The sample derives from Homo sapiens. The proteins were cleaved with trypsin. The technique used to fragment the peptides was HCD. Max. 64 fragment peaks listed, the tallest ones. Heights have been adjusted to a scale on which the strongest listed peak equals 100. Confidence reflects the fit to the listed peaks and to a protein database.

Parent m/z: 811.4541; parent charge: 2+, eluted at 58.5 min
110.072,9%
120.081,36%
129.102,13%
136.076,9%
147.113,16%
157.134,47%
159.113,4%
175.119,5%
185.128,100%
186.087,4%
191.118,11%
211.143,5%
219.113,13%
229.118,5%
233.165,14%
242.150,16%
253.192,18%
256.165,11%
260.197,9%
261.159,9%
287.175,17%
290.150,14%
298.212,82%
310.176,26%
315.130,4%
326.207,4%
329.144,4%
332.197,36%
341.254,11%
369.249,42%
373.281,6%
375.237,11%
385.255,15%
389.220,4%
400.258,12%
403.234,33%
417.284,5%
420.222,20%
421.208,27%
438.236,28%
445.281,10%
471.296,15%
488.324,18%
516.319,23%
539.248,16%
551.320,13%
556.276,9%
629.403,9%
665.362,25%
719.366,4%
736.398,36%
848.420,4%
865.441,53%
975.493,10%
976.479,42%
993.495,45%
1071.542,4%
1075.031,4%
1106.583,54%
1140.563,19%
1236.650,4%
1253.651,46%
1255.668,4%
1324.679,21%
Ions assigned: 120.08 imm F, 129.10 y1-H2O, 136.08 imm Y, 147.11 y1, 157.13 a2, 185.13 b2, 186.09 int. AN, 191.12 int. AF-CO, 219.11 int. AF, 233.17 int. FL-CO, 242.15 int. LQ, 261.16 int. FL, 298.21 b3, 310.18 y2, 315.13 int. EAN, 329.14 int. QEA, 332.20 int. LAF, 341.25 a4, 369.25 b4, 389.22 int. FLQ, 420.22 y3-H2O, 421.21 y3-NH3, 438.24 y3, 445.28 int. LLAF, 488.32 a5, 516.32 b5, 551.32 y4, 629.40 b6, 665.36 y5, 719.37 y6-NH3, 736.40 y6, 848.42 y7-NH3, 865.44 y7, 975.49 y8-H2O, 976.48 y8-NH3, 993.50 y8, 1106.58 y9, 1253.65 y10, 1324.68 y11
Peptide: ALLAFLQEANIQYK
Estimated probability: 0.99
Runners-up: none
Formula: C76H120N18O21
Calculated mass: 1620.8875 Da
Error: +3.8 ppm
Intensity explained: 79%
Backbone bonds with an ion: 12 of 13
Protein: Carboxypeptidase A6 (CPA6, Q8N4T0)
Protein positions: 93-106
Taxon: Homo sapiens
Residues the ladder does not order: A1-L2